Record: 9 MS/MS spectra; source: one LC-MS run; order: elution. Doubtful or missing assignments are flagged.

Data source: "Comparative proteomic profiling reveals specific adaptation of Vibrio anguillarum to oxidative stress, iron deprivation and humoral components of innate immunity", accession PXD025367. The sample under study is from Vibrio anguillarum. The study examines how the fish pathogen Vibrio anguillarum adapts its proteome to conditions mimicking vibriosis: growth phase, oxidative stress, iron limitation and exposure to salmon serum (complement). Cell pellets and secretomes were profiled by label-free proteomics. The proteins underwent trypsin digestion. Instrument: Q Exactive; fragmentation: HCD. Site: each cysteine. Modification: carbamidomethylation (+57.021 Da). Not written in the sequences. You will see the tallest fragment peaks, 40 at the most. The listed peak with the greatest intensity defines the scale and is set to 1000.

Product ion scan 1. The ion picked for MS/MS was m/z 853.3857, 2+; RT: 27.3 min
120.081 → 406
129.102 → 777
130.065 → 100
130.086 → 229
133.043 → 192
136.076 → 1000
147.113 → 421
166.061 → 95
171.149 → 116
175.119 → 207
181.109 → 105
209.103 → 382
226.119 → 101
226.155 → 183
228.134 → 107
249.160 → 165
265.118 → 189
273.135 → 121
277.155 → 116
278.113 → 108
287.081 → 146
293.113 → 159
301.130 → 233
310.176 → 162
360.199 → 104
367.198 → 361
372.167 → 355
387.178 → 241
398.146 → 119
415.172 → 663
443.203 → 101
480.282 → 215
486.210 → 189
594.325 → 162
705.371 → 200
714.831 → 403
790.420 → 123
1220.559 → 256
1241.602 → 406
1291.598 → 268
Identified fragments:
147.113: y(1) +K
310.176: y(2) +Y
367.198: y(3) +G
480.282: y(4) +L
594.325: y(5) +N
1220.559: y(11)
1291.598: y(12) +A
714.831: y(13)^2 +H
278.113: b(2) +(carb)-AY
415.172: b(3) +H
486.210: b(4) +A
129.102: y(1)-18
130.086: y(1)-17
387.178: a(3)
181.109: int(HA-28)
209.103: int(HA)
228.134: int(NL)
273.135: int(YH-28)
301.130: int(YH)
372.167: int(YHA)
120.081: imm. F
136.076: imm. Y
Sequence: (carb)-AYHAGGDFSYNLGYK
Chance of being right: 85%
Calculated mass: 1704.7532 Da
Error: +2.1 ppm
Matched intensity: 72%

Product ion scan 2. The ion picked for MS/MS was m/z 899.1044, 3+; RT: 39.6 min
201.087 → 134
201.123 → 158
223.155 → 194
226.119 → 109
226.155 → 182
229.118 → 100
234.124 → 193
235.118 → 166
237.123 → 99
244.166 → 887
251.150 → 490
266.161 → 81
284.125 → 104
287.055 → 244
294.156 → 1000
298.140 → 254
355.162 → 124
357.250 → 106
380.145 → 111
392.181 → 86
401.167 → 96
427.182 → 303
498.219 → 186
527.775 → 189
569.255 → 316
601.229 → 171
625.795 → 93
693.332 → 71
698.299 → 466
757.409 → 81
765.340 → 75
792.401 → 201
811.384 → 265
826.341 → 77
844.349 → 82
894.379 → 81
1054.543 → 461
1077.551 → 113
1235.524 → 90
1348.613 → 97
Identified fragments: nothing assigned
Sequence: no peptide assigned

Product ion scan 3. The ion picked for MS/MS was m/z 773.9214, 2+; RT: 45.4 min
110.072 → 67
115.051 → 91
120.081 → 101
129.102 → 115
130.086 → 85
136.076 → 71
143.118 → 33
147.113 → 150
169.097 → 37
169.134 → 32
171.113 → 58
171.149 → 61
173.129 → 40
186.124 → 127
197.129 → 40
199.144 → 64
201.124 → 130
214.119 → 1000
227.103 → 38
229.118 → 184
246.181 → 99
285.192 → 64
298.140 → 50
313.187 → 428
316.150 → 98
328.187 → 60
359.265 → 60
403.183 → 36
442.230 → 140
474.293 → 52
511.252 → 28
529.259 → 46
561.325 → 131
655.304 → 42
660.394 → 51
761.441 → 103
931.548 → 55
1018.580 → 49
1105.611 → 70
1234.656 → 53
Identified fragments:
147.113: y(1) +K
246.181: y(2) +V
359.265: y(3) +I
474.293: y(4) +D
561.325: y(5) +S
660.394: y(6) +V
761.441: y(7) +T
931.548: y(9) +GL
1018.580: y(10) +S
1105.611: y(11) +S
1234.656: y(12) +E
115.051: b(1) +(carb)-A
214.119: b(2) +V
313.187: b(3) +V
442.230: b(4) +E
529.259: b(5) +S
129.102: y(1)-18
130.086: y(1)-17
511.252: b(5)-18
655.304: b(7)-18
186.124: a(2)
285.192: a(3)
143.118: int(GL-28)
171.113: int(GL)
171.149: int(VV-28)
173.129: int(TV-28)
199.144: int(VV)
201.124: int(TV)
229.118: int(VE)
298.140: int(VES-18)
316.150: int(VES)
328.187: int(VVE)
403.183: int(VESS)
Sequence: (carb)-AVVESSGLTVSDIVK
Chance of being right: 90%
Calculated mass: 1545.8250 Da
Error: +2.1 ppm
Matched intensity: 91%
Organism: Vibrio anguillarum

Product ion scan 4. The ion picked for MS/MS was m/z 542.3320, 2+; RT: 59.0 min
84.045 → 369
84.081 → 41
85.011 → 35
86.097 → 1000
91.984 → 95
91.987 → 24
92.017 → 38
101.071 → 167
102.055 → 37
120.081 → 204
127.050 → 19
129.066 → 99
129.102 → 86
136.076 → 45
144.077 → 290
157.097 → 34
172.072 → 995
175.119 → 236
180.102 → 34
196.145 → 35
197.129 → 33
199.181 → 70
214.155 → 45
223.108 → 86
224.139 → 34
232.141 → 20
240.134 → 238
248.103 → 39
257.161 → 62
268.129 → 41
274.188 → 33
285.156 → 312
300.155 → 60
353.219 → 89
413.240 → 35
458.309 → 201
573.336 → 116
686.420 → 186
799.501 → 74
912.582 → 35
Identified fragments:
175.119: y(1) +R
274.188: y(2) +V
458.309: y(4) +AI
573.336: y(5) +D
686.420: y(6) +I
799.501: y(7) +I
912.582: y(8) +L
172.072: b(1) +(carb)-Q
285.156: b(2) +L
268.129: b(2)-17
144.077: a(1)
257.161: a(2)
300.155: int(IDA)
413.240: int(IIDA)
84.045: imm. Q-17
86.097: imm. L/I
101.071: imm. Q
Sequence: (carb)-QLIIDAIVR
Chance of being right: 90%
Calculated mass: 1082.6448 Da
Error: +4.3 ppm
Matched intensity: 74%
Organism: Vibrio anguillarum

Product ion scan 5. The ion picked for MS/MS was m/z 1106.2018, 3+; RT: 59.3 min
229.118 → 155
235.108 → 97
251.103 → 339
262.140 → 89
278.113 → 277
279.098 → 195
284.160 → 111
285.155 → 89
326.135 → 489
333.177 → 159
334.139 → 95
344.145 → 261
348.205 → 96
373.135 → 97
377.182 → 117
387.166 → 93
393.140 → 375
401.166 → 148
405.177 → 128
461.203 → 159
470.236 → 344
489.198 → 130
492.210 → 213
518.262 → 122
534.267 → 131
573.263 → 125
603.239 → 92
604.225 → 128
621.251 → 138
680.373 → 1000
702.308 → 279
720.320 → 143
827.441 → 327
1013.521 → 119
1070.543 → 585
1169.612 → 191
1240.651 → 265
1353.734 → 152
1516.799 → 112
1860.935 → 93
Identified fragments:
262.140: y(2) +DK
333.177: y(3) +A
470.236: y(4) +H
680.373: y(6) +PL
827.441: y(7) +F
1013.521: y(8) +W
1070.543: y(9) +G
1169.612: y(10) +V
1240.651: y(11) +A
1353.734: y(12) +L
1516.799: y(13) +Y
1860.935: y(17)
229.118: b(2) +EV
344.145: b(3) +D
621.251: b(5) +YN
720.320: b(6) +V
326.135: b(3)-18
489.198: b(4)-18
603.239: b(5)-18
604.225: b(5)-17
702.308: b(6)-18
235.108: int(AY)
251.103: int(DY-28)
278.113: int(YN)
279.098: int(DY)
285.155: int(NVA)
348.205: int(PLH)
373.135: int(AEGD)
377.182: int(YNV)
393.140: int(DYN)
492.210: int(VDYN)
534.267: int(PLHAD)
Sequence: EVDYNVAYTSIAEGDATYLAVGWFPLHADK with an M+1 precursor
Chance of being right: 99%
Calculated mass: 3314.5772 Da
Matched intensity: 88%
Organism: Vibrio anguillarum

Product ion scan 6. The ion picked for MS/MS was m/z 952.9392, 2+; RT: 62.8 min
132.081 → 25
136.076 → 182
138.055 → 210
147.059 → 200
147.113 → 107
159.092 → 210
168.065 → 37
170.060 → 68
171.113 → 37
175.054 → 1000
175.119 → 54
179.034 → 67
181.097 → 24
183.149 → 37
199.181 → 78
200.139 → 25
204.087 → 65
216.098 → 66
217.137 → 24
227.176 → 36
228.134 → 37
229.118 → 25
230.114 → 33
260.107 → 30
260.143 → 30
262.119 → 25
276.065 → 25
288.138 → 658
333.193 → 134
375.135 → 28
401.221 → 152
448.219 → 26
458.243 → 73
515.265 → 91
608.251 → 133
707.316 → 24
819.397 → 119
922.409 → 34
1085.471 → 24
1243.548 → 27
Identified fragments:
147.113: y(1) +K
333.193: y(2) +W
448.219: y(3) +D
608.251: y(4) +C
707.316: y(5) +V
922.409: y(7) +SQ
1085.471: y(8) +Y
1243.548: y(10) +SA
175.054: b(1) +(carb)-M
288.138: b(2) +I
401.221: b(3) +I
458.243: b(4) +G
515.265: b(5) +G
147.059: a(1)
260.143: a(2)
171.113: int(IG)
199.181: int(II-28)
200.139: int(QV-28)
216.098: int(SQ)
227.176: int(II)
228.134: int(QV)
260.107: int(VC)
262.119: int(GGF)
276.065: int(CD)
375.135: int(VCD)
136.076: imm. Y
159.092: imm. W
Sequence: (carb)-MIIGGFSAYSQVCDWK
Chance of being right: 90%
Calculated mass: 1903.8597 Da
Error: +2.2 ppm
Matched intensity: 82%
Organism: Vibrio anguillarum

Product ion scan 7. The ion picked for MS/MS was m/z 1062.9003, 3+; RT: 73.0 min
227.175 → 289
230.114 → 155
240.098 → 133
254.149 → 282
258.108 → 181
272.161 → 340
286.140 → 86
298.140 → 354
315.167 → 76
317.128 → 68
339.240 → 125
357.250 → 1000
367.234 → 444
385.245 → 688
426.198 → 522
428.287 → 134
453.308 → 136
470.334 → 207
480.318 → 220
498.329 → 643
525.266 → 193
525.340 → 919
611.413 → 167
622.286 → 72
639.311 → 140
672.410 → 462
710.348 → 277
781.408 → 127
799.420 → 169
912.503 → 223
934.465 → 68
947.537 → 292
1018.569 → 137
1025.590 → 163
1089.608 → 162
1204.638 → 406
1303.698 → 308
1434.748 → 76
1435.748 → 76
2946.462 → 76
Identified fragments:
357.250: y(3) +PIK
428.287: y(4) +A
525.340: y(5) +P
672.410: y(6) +F
947.537: y(8) +FQ
1018.569: y(9) +A
1089.608: y(10) +A
1204.638: y(11) +D
1303.698: y(12) +V
227.175: b(2) +IL
385.245: b(4) +SA
498.329: b(5) +L
611.413: b(6) +I
912.503: b(9) +GDE
1025.590: b(10) +L
339.240: y(3)-18
367.234: b(4)-18
480.318: b(5)-18
470.334: a(5)
230.114: int(EQ-28)
240.098: int(EQ-18)
254.149: int(LSA-18)
258.108: int(EQ)
272.161: int(LSA)
286.140: int(IGD)
298.140: int(PAE)
426.198: int(PAEQ)
525.266: int(PAEQV)
639.311: int(PAEQVN)
Sequence: ILSALIGDELPAEQVNAM(ox)VDAAFQFPAPIK with an M+2 precursor
Chance of being right: 95%
Calculated mass: 3183.6526 Da
Matched intensity: 88%

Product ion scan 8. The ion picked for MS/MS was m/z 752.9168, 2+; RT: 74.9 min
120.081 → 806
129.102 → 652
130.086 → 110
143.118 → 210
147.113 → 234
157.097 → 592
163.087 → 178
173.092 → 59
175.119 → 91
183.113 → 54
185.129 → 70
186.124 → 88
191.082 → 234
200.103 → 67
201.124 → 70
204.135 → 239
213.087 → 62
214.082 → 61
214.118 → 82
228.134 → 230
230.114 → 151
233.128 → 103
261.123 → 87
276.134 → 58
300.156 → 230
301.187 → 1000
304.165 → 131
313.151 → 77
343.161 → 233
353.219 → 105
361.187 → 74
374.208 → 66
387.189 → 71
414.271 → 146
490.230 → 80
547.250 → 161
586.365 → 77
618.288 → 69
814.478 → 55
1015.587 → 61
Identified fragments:
147.113: y(1) +K
204.135: y(2) +G
301.187: y(3) +P
414.271: y(4) +L
1015.587: y(10)
157.097: b(1) +(carb)-L
228.134: b(2) +A
343.161: b(3) +D
490.230: b(4) +F
547.250: b(5) +G
618.288: b(6) +A
130.086: y(1)-17
186.124: y(2)-18
129.102: a(1)
214.118: int(VN)
276.134: int(FGA)
361.187: int(FVN)
120.081: imm. F
Sequence: (carb)-LADFGAFVNILPGK
Chance of being right: 90%
Calculated mass: 1503.8086 Da
Error: +7.0 ppm
Matched intensity: 68%
Organism: Vibrio anguillarum

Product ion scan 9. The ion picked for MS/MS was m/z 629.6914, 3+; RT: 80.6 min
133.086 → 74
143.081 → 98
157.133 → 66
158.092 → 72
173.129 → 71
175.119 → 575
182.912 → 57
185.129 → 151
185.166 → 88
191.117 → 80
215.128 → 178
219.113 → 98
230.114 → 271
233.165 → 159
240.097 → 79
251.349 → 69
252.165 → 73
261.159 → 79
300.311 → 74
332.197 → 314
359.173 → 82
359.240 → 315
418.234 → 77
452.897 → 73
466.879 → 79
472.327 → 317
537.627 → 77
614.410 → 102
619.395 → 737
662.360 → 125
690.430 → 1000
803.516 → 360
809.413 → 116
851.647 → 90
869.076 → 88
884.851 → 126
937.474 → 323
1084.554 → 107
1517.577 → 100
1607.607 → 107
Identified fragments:
175.119: y(1) +R
359.240: y(3) +AL
472.327: y(4) +L
619.395: y(5) +F
690.430: y(6) +A
803.516: y(7) +L
143.081: b(1) +(carb)-V
809.413: b(7)
937.474: b(8) +Q
1084.554: b(9) +F
158.092: y(1)-17
662.360: b(6)-18
157.133: int(LA-28)
185.129: int(LA)
191.117: int(AF-28)
219.113: int(AF)
233.165: int(FL-28)
261.159: int(FL)
332.197: int(FLA)
Sequence: (carb)-VITHSVEQFLAFLALR
Chance of being right: 80%